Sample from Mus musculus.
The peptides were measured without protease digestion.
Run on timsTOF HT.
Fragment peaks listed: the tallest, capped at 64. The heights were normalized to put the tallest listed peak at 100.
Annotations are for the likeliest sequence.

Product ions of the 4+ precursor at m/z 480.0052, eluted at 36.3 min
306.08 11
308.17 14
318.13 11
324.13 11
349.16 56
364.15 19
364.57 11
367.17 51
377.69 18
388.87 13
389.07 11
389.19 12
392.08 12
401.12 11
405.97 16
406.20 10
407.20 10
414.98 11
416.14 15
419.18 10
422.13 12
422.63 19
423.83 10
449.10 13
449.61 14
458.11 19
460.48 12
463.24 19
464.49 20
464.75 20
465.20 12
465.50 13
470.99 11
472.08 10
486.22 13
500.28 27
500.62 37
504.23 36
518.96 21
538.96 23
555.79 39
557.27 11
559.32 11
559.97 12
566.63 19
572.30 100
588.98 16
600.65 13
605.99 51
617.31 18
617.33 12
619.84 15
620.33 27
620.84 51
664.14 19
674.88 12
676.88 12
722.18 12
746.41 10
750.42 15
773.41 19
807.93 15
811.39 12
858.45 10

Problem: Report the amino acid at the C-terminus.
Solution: Glycine, i.e. G.

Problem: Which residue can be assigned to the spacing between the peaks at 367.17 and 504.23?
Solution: The gap equals 137.06 and corresponds to histidine (H), which has a residue mass of 137.06.

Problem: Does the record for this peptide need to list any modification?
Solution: No modifications to list.

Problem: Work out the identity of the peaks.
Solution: y4+ 367.17, y5+ 504.23, y6+ 617.31, y7++ 377.69, y8+ 811.39, y8++ 406.20, y11++ 555.79, y12++ 619.84, y14+++ 500.28, y16+++ 572.30, y17+++ 605.99, b4+ 419.18, y4-H2O+ 349.16, int(IGH) 308.17, int(TTD) 318.13, int(TDF) 364.15, int(TTDF) 465.20, y14+++ 13C 500.62

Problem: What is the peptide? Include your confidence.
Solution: TTTDFIKSVIGHLHPHGG (confident)

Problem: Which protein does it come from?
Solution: Isocitrate dehydrogenase [NAD] subunit, mitochondrial (Idh3b, Q91VA7), residues 367 to 384.

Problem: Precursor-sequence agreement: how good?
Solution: The calculated m/z is 480.0049, so the error is +0.7 ppm.